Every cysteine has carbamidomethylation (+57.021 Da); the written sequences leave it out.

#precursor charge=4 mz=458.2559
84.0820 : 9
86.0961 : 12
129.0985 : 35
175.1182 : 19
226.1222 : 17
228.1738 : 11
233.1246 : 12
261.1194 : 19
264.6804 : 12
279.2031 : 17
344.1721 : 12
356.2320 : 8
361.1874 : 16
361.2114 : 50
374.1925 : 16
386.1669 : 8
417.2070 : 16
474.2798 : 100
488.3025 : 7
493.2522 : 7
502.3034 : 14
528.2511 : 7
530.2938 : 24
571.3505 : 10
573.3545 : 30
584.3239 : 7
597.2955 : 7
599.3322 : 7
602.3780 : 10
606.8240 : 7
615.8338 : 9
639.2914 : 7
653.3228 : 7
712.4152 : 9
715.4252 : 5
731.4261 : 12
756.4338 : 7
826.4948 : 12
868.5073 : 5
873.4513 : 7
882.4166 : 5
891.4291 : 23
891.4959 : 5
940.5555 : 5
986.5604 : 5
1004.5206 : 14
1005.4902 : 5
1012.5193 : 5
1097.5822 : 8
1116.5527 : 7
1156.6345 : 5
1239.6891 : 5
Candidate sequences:
* VKPYLPQICGTVLWR: 99%
Modifications: only the fixed ones | Calculated monoisotopic mass: 1829.0022 Da | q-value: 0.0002 | Taxon: Homo sapiens
What each peak is: immonium K-NH3 at 84.0820 | immonium L/I at 86.0961 | y1 at 175.1182 | b2 at 228.1738 | y2-NH3 at 344.1721 | y3 at 474.2798 | int KPYL at 502.3034 | y4 at 573.3545 | y10-NH3^2 at 606.8240 | y6 at 731.4261 | b7 at 826.4948 | y7-H2O at 873.4513 | y8 at 1004.5206 | b10 at 1156.6345 | b11-H2O at 1239.6891

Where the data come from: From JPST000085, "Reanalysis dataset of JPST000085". Sampled organism(s): Homo sapiens. The sample: strain: 585A1 induced pluripotent stem cell line; material: cells. Protease for the digest: trypsin. The data come from TripleTOF 5600.